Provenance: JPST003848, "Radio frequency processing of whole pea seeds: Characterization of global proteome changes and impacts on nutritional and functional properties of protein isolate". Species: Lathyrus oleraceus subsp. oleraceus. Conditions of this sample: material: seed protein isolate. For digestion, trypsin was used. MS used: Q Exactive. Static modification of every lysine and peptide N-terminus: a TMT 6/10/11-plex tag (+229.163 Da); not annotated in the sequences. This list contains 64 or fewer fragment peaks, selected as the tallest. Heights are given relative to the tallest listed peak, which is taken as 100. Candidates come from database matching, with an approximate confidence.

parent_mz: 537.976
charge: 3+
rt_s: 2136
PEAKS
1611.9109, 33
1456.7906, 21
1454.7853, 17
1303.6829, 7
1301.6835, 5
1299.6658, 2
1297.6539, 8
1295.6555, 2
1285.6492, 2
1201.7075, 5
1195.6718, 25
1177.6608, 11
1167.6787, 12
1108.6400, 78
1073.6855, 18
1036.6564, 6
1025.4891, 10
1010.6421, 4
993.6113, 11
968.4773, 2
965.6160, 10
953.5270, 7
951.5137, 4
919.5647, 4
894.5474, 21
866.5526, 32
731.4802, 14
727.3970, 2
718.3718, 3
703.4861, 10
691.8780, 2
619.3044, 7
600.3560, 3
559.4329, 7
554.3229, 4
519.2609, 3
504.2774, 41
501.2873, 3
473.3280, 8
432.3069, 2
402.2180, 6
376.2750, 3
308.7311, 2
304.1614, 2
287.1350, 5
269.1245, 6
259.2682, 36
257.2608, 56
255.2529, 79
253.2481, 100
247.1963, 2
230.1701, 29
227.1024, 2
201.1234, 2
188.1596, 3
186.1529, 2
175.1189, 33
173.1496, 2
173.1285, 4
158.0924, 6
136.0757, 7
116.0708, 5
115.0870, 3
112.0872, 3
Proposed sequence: KGSYVDSLER 99%
Modifications: only the fixed ones
Molecular formula: C65[13C]8H120N16[15N]2O22
Share of listed intensity explained: 47%
Source protein: protein-serine/threonine phosphatase (KIW84_072364, A0A9D4ZU94)
Position in protein: 31-40
Organism: Pisum sativum
Neutral mass: 1610.906 Da
Residues whose order the peaks leave open: G2-S3
Labelled peaks:
| m/z | ion |
|---|---|
| 1108.6400 | b6 |
| 504.2774 | y4 |
| 1611.9109 | precursor |
| 175.1189 | y1 |
| 866.5526 | a4 |
| 230.1701 | tag ion |
| 1195.6718 | b7 |
| 894.5474 | b4 |
| 731.4802 | b3 |
| 1167.6787 | a7 |
| 1177.6608 | b7-H2O |
| 993.6113 | b5 |
| 1025.4891 | y9 |
| 965.6160 | a5 |
| 703.4861 | a3 |
| 559.4329 | a1 |
| 136.0757 | imm. Y |
| 619.3044 | y5 |
| 158.0924 | y1-NH3 |
| 287.1350 | y2-NH3 |
| 718.3718 | y6 |
| 112.0872 | imm. R-NH3 |
| 304.1614 | y2 |